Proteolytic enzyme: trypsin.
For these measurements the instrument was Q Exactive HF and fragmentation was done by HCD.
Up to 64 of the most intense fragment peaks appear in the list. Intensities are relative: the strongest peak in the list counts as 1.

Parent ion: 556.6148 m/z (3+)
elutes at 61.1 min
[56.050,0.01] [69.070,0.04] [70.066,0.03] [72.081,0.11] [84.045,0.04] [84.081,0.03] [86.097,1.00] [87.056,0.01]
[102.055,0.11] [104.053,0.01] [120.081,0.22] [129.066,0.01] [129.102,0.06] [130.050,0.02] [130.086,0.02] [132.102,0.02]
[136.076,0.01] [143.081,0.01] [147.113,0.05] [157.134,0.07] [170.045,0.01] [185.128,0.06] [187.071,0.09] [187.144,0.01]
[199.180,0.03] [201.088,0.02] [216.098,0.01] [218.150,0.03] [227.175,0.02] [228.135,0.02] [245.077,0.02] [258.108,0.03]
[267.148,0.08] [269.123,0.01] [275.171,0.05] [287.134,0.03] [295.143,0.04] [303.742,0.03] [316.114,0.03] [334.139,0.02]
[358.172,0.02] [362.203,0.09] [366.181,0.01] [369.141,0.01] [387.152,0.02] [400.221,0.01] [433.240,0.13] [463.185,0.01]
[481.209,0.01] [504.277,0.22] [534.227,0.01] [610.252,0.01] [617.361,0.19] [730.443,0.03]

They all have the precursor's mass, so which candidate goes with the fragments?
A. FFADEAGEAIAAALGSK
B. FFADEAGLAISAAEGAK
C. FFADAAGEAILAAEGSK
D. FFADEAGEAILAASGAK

Choose D, FFADEAGEAILAASGAK. Compare the matched b and y ions: 7 for A, 7 for B, 4 for C and 12 for D.

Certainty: near certain
Annotation: y(1) 147.113, y(2) 218.150, y(3) 275.171, y(4) 362.203, y(5) 433.240, y(6) 504.277, y(7) 617.361, y(8) 730.443, b(2) 295.143, b(3) 366.181, b(4) 481.209, b(5) 610.252, y(1)-H2O 129.102, y(1)-NH3 130.086, a(2) 267.148, internal AG 129.066, internal AA 143.081, internal AI-CO 157.134, internal AI 185.128, internal AD 187.071, internal IL-CO 199.180, internal EA 201.088, internal ASG 216.098, internal IL 227.175, internal DE 245.077, internal EAG 258.108, internal AASG 287.134, internal ADE 316.114, internal FAD 334.139, internal ADEA 387.152, internal FADE 463.185, imm E-H2O 84.045, imm K-NH3 84.081, imm L/I 86.097, imm E 102.055, imm F 120.081